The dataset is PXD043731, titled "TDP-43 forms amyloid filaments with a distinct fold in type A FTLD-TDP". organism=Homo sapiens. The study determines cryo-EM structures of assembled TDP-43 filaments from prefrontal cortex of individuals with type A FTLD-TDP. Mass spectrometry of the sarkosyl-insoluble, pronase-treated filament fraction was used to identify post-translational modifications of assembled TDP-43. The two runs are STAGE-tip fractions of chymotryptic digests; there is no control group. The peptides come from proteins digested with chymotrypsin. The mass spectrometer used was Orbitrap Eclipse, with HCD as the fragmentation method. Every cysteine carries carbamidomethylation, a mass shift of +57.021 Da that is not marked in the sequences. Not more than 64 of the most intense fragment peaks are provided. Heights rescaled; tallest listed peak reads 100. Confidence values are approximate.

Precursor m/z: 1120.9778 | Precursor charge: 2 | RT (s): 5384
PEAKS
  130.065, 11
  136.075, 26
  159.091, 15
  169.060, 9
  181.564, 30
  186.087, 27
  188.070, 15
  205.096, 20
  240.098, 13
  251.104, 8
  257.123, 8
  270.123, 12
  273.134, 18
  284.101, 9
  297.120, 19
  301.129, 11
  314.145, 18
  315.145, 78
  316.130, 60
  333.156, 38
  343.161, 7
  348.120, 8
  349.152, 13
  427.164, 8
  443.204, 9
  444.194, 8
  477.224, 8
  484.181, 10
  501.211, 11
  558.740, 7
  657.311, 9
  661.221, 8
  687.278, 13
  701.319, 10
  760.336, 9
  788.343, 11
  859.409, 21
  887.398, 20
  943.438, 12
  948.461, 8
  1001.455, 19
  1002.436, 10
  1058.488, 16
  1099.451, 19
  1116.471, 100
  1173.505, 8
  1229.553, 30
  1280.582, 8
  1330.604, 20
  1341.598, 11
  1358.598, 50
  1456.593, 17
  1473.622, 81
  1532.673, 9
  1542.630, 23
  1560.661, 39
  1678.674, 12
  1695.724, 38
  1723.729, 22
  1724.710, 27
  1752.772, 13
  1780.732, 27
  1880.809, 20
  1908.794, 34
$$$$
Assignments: 205.10 is y1, 333.16 is y2, 301.13 is b2, 687.28 is b5, 788.34 is b6, 887.40 is b7, 1001.46 is b8, 1116.47 is b9, 558.74 is b9^2+, 1229.55 is b10, 1358.60 is b11, 1473.62 is b12, 1560.66 is b13, 1723.73 is b14, 1780.73 is b15, 1908.79 is b16, 315.15 is y2-H2O, 316.13 is y2-NH3, 443.20 is y3-H2O, 444.19 is y3-NH3, 501.21 is y4-NH3, 284.10 is b2-NH3, 1099.45 is b9-NH3, 1456.59 is b12-NH3, 1542.63 is b13-H2O, 273.13 is a2, 760.34 is a6, 859.41 is a7, 1330.60 is a11, 1695.72 is a14, 1880.81 is a16, 186.09 is int. GQ, 251.10 is int. SY, 257.12 is int. QQ, 314.15 is int. GQQ, 343.16 is int. NDL, 349.15 is int. YGQ, 136.08 is Imm-Y, 159.09 is Imm-W
ID: NWDDRTVNDLEDSYGQQW
Confidence: 99%
Modifications: none | Elemental formula: C96H133N27O36 | Taxon: Homo sapiens | Measured neutral mass: 2239.941 Da | Order not shown by the fragments: N1-W2, D3-R5